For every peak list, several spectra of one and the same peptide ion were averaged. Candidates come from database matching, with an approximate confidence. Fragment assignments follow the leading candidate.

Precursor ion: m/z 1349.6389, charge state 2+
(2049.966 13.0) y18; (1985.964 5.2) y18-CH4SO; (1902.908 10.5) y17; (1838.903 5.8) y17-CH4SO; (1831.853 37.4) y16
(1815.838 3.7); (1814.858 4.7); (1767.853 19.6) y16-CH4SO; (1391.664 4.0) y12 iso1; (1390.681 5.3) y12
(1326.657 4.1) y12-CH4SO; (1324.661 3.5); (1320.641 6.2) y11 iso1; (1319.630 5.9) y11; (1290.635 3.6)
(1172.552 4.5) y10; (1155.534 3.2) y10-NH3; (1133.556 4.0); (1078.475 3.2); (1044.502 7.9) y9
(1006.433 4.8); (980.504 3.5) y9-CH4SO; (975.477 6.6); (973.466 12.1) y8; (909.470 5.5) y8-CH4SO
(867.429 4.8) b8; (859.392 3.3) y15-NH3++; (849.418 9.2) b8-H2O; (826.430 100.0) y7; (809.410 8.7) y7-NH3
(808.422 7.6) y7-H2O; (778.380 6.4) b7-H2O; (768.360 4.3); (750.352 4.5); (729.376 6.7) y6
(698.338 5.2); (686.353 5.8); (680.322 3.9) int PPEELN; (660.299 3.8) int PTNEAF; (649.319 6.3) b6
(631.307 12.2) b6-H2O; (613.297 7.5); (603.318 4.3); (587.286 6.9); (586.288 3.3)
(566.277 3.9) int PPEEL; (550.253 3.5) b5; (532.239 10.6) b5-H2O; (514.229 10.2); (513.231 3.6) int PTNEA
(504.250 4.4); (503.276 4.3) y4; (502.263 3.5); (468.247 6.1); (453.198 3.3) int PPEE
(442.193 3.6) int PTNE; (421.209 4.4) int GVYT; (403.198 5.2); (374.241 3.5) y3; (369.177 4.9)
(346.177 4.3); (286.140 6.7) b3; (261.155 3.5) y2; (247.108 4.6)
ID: EGVYTVFAPTNEAFQAM(ox)PPEELNK
Reliability: confident, 99%
Elemental formula: C121H180N28O40S
Monoisotopic mass: 2697.2632 Da
Share of listed intensity explained: 76%
Bond coverage: 15 of 23
Organism: Mus musculus
Order taken from the database: E1-V3, Y4-T5, P9-E12, P19-E20, N23-K24

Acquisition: The sample analysed here came from Mus musculus. Fragmentation was done with HCD.